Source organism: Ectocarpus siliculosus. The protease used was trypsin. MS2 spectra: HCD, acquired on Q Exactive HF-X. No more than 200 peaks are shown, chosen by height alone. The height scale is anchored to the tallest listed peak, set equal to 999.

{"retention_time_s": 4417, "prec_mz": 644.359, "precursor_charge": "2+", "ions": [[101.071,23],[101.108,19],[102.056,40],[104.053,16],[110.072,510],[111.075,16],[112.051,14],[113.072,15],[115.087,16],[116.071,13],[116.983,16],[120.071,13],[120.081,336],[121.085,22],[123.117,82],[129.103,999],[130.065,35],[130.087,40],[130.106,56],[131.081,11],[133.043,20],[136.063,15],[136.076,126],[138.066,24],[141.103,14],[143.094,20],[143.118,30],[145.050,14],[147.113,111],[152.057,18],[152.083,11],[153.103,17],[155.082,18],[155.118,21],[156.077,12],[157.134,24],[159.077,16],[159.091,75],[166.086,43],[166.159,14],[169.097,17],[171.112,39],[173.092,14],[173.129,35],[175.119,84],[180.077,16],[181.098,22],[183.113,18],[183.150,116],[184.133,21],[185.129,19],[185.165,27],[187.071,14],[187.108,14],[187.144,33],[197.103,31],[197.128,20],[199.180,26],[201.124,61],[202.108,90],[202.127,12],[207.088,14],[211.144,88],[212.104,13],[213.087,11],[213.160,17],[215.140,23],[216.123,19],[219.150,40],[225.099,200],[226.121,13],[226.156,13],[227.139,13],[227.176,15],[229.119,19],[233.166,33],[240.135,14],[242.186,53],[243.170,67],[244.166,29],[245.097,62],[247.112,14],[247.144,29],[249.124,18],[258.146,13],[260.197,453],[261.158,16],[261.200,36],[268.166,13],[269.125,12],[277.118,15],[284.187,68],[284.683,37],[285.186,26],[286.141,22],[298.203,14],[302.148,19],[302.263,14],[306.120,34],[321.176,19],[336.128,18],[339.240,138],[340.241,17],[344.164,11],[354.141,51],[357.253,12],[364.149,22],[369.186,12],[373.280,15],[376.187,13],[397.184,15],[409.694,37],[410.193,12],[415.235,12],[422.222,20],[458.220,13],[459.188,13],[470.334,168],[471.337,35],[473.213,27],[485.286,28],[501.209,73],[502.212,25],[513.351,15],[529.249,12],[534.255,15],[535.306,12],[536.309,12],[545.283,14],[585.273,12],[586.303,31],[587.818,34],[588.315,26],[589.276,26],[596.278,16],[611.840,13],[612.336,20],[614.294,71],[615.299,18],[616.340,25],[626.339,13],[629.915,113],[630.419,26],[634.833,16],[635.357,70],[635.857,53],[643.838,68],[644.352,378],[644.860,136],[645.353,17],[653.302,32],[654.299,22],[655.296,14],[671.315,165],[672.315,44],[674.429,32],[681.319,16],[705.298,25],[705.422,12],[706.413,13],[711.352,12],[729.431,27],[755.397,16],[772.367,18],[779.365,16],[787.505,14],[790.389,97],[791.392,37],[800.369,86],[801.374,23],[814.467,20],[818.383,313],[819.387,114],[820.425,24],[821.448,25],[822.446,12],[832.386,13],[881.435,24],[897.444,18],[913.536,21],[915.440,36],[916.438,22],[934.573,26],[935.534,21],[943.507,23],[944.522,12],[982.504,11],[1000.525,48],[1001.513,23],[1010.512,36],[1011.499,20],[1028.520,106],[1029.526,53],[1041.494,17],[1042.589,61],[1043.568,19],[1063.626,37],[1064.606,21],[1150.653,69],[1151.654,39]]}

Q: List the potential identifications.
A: HSEFIGFPIKL
How sure: 99%

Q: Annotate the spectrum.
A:
| m/z | ion |
|---|---|
| 110.072 | imm. H |
| 260.197 | y2 |
| 120.081 | imm. F |
| 818.383 | b7 |
| 225.099 | b2 |
| 470.334 | y4 |
| 671.315 | b6 |
| 339.240 | int(PIK) |
| 183.150 | int(PI-CO) |
| 819.387 | b7 isotope |
| 1028.520 | b9 |
| 790.389 | a7 |
| 211.144 | int(PI) |
| 800.369 | b7-H2O |
| 501.209 | b4 |
| 614.294 | b5 |
| 635.357 | precursor-H2O^2 |
| 1150.653 | y10 |
| 243.170 | y2-NH3 |
| 635.857 | precursor-H2O^2 isotope |
| 1029.526 | b9 isotope |
| 242.186 | y2-H2O |
| 354.141 | b3 |
| 1000.525 | a9 |
| 672.315 | b6 isotope |
| 102.056 | imm. E |
| 171.112 | int(IG) |
| 1151.654 | y10 isotope |
| 409.694 | b7^2 |
| 791.392 | a7 isotope |
| 1063.626 | y9 |
| 261.200 | y2 isotope |
| 1010.512 | b9-H2O |
| 915.440 | b8 |
| 471.337 | y4 isotope |
| 233.166 | int(FI-CO) |
| 653.302 | b6-H2O |
| 674.429 | y6 |
| 586.303 | a5 |
| 197.103 | a2 |
| 143.118 | int(IG-CO) |
| 473.213 | a4 |
| 934.573 | y8 |
| 502.212 | b4 isotope |
| 801.374 | b7-H2O isotope |
| 121.085 | imm. F isotope |
| 364.149 | int(SEF) |
| 916.438 | b8 isotope |
| 654.299 | b6-H2O isotope |
| 101.108 | imm. K |
| 302.148 | int(GFP) |
| 615.299 | b5 isotope |
| 249.124 | int(EF-CO) |
| 336.128 | b3-H2O |
| 340.241 | int(PIK) isotope |
| 596.278 | b5-H2O |
| 261.158 | int(FI) |
| 111.075 | imm. H isotope |
| 277.118 | int(EF) |
| 373.280 | y3 |
| 207.088 | b2-H2O |
| 655.296 | b6-H2O 2nd isotope |
| 787.505 | y7 |
| 458.220 | b8^2 |
| 410.193 | b7^2 isotope |
| 415.235 | int(IGFP) |

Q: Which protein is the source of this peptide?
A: Heat shock protein 90 (HSP2, D7FJU9), residues 207 to 217.

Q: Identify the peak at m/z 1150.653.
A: Ion y10 is the peak at m/z 1150.653: the last 10 residues (SEFIGFPIKL), charge 1+.

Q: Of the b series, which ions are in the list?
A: b2, b3, b4, b5, b6, b7, b8 and b9.